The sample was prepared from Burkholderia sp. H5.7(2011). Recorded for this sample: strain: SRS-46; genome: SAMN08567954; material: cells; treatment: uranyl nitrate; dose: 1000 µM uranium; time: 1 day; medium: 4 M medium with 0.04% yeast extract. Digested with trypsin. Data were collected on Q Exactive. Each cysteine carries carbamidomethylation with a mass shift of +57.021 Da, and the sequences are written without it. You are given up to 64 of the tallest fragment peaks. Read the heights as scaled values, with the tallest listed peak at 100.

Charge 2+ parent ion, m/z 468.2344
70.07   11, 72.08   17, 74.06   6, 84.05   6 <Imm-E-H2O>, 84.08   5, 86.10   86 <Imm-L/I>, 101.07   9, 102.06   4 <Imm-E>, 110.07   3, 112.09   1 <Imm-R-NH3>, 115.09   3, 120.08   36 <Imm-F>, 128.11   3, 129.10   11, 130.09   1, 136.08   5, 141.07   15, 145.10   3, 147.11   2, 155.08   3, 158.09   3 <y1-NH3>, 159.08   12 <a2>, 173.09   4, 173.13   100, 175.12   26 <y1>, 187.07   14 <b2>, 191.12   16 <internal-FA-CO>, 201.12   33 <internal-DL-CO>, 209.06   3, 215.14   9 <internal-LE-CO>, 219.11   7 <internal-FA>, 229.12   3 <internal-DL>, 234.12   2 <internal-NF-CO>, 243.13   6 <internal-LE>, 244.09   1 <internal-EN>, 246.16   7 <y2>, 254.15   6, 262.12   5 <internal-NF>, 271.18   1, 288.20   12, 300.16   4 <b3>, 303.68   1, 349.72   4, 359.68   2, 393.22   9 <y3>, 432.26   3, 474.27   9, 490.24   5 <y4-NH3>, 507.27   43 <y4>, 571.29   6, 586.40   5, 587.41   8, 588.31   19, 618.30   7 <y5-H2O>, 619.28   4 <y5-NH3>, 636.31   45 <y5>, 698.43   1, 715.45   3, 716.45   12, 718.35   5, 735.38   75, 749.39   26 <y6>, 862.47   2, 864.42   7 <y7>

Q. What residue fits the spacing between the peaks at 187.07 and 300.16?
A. Observed difference: 113.09. Matching residue: leucine or isoleucine (L/I). Residue mass: 113.08.

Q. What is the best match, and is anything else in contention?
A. ADLENFAR
Est. probability: 99%
Lower-ranked matches: none found

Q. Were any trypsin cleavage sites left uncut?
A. No missed sites.

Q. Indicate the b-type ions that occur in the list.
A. b2 and b3.

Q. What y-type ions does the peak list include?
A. y1, y2, y3, y4, y5, y6 and y7.

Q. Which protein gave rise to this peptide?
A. Methylenetetrahydrofolate reductase (metF, A0AAQ0JFF5, Burkholderia cepacia), residues 148 to 155; it is shared, with other genes numbering 6.